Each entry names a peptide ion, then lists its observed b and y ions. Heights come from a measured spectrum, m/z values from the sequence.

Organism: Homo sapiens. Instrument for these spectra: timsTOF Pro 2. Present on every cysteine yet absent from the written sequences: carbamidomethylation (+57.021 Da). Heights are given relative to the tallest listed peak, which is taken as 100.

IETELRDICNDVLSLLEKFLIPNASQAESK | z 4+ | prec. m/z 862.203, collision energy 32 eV
344.182	5	b3
371.708	23	b6++
466.228	82	y9++
565.779	100	b9++
579.312	50	y11++
586.308	68	b5
649.315	76	y6
652.846	42	y12++
720.352	56	y7
781.415	85	y14++
829.906	29	b14++
837.957	63	y15++
857.436	42	b7
894.499	53	y16++
931.448	53	y9
938.015	27	y17++
994.557	60	y18++
1007.512	75	b17++
1044.532	55	y10

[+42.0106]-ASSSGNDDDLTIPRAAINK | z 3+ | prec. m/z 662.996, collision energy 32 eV
261.156	61	y2
288.119	28	b3
385.238	91	y7++
492.303	64	y9++
516.314	39	y5
548.846	81	y10++
606.359	83	y11++
663.872	60	y12++
721.386	100	y13++
769.468	43	y7
778.407	58	y14++
806.918	94	y15++
850.434	97	y16++
882.552	47	y8
893.950	89	y17++
937.466	48	y18++
983.600	39	y9
1096.684	6	y10
1211.711	15	y11
1218.512	37	b12
1441.765	24	y13

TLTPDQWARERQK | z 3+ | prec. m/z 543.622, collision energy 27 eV
215.139	12	b2
316.187	7	b3
358.712	9	y5++
431.272	8	y3
487.270	4	y7++
551.299	6	y8++
608.813	7	y9++
657.339	100	y10++
707.863	81	y11++
764.405	8	y12++

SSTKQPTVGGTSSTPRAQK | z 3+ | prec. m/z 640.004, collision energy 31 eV
404.214	85	b4
437.741	55	y8++
488.265	51	y9++
532.273	68	b5
545.286	91	y11++
599.362	59	y5
693.870	85	y14++
730.373	100	b7
757.900	61	y15++
787.442	54	y7
829.441	28	b8
874.474	54	y8
886.450	82	b18++
943.484	35	b10
1032.543	26	y10
1089.565	29	y11

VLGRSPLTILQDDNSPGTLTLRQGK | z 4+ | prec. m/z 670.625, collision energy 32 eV
535.819	46	y10++
601.378	39	y5
636.357	39	y12++
693.870	72	y13++
702.426	30	y6
723.451	42	b7
751.384	83	y14++
815.413	100	y15++
824.499	34	b8
871.955	45	y16++
928.497	33	y17++
937.583	30	b9
973.579	13	y9
1070.632	50	y10
1127.605	31	y21++

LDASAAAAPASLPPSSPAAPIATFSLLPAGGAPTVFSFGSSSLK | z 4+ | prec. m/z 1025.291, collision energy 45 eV
458.225	45	b5
578.314	48	y6
600.299	60	b7
628.830	75	y12++
671.336	62	b8
721.370	83	y15++
805.415	100	y17++
812.415	31	y8
926.458	59	b11
1039.542	28	b12
1121.591	96	y23++
1226.660	31	y25++
1256.652	61	y12
1320.679	13	b15
1407.711	7	b16
1441.732	19	y15
1609.822	64	y17

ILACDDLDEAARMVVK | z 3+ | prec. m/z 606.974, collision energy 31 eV
227.175	20	b2
298.213	18	b3
345.250	20	y3
387.736	23	y7++
476.290	16	y4
509.771	22	y9++
566.313	24	y10++
573.270	22	b5
623.827	22	y11++
632.391	21	y5
672.317	18	b12++
681.340	29	y12++
688.297	33	b6
703.428	43	y6
761.355	24	y13++
774.465	14	y7
787.371	7	b14++
796.874	100	y14++
801.381	11	b7
853.416	78	y15++
903.508	22	y8
1018.535	15	y9
1131.619	26	y10
1246.646	12	y11
1361.673	8	y12

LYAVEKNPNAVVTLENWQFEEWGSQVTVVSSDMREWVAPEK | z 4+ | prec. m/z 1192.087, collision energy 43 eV
348.192	52	b3
444.245	21	y4
600.325	99	b11++
649.859	100	b12++
674.322	78	y11++
756.925	69	b14++
821.446	91	b15++
867.430	38	y15++
878.467	66	b16++
971.507	14	b17++
980.993	87	y17++
1024.510	72	y18++
1035.536	67	b18++
1053.020	59	y19++
1100.573	69	b10
1109.071	55	b19++
1146.060	37	y20++
1173.592	83	b20++
1199.642	32	b11
1298.710	10	b12
1331.153	7	b22++
1347.636	72	y11
1348.637	59	y23++
1412.666	45	y24++
1505.706	63	y25++
1512.842	18	b14
1562.727	95	y26++
1627.248	58	y27++

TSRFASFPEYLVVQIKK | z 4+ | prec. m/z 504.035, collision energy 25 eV
275.208	68	y2
308.213	59	y5++
492.257	50	b4
495.821	100	y8++
512.248	55	b9++
563.294	28	b5
608.869	82	y10++
615.419	51	y5
650.322	23	b11++
650.326	39	b6
714.487	40	y6
797.394	38	b7
827.571	45	y7
990.635	38	y8
1023.489	37	b9
1119.677	27	y9

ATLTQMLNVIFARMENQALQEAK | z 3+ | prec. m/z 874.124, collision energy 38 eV
475.251	71	y4
515.282	71	b5
646.323	35	b6
694.851	37	y12++
759.407	47	b7
768.385	92	y13++
824.927	69	y14++
860.450	68	b15++
873.450	36	b8
874.462	60	y15++
901.474	39	y8
931.483	67	y16++
972.518	22	b9
981.500	36	b17++
988.025	40	y17++
1053.545	51	y18++
1117.575	75	y19++
1168.099	100	y20++
1224.641	22	y21++

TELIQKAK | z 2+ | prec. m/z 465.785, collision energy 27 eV
231.098	55	b2
344.182	33	b3
457.266	51	b4
474.303	72	y4
585.324	22	b5
587.388	62	y5
700.472	100	y6
829.514	8	y7

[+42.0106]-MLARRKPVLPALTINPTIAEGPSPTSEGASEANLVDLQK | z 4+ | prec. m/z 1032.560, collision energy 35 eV
275.171	100	y2
388.255	66	y3
503.282	98	y4
602.351	45	y5
829.478	77	y7
900.515	33	y8
950.468	49	y19++
1029.557	66	y9
1114.651	54	b20++
1116.589	49	y10
1206.100	56	y24++
1244.648	32	y12
1658.823	34	y16

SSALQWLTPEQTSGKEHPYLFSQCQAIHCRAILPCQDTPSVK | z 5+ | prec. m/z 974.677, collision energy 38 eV
246.108	87	b3
359.193	83	b4
487.251	100	b5
516.245	75	y9++
531.314	93	y5
646.341	53	y6
673.330	93	b6
786.414	71	b7
887.462	41	b8
983.503	73	y17++
1031.483	40	y9
1191.577	29	y20++